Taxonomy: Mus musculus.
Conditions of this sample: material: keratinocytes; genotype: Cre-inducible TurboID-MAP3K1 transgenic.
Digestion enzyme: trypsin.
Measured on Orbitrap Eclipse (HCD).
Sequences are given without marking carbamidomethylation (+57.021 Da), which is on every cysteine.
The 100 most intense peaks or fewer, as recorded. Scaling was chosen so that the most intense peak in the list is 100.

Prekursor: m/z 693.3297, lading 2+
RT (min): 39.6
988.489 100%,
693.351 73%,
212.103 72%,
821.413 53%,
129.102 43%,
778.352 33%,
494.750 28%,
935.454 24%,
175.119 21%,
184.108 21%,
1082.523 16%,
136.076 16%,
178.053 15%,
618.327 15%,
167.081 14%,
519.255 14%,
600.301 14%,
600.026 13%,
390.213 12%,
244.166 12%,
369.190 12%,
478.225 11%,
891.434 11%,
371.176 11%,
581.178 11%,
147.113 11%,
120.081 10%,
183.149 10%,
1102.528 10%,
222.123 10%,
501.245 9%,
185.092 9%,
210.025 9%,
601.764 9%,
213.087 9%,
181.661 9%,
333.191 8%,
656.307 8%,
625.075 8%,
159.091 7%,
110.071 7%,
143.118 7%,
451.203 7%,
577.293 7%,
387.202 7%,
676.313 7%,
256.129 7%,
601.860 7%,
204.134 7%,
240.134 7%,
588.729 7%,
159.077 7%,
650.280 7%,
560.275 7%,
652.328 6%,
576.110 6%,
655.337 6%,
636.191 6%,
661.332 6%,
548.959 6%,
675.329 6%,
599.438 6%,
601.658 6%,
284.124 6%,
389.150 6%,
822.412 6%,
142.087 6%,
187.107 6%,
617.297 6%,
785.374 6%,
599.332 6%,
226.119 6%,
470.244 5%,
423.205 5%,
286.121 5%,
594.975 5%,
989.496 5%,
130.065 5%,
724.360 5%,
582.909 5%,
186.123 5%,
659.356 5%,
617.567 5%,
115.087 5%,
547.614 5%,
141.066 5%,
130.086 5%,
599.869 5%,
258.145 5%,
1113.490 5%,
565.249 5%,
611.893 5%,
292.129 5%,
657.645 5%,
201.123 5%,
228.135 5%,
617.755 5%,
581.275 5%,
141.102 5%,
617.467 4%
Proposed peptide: (fo)-M(ox)KFNPFVTSDR 75%; or M(ox)K(fo)FNPFVTSDR 15%
Protein's organism: Mus musculus
Precursor neutral mass: 1384.645 Da
Peak identities for the first candidate: 120.081 [F immonium], 175.119 [y1], 240.134 [b2-CH4SO], 286.121 [b2-H2O], 387.202 [b3-CH4SO], 423.205 [a3], 451.203 [b3], 478.225 [y4], 501.245 [b4-CH4SO], 565.249 [b4], 577.293 [y5], 661.332 [parent-CH4SO^2], 724.360 [y6], 821.413 [y7], 822.412 [y7 iso1], 935.454 [y8], 1082.523 [y9]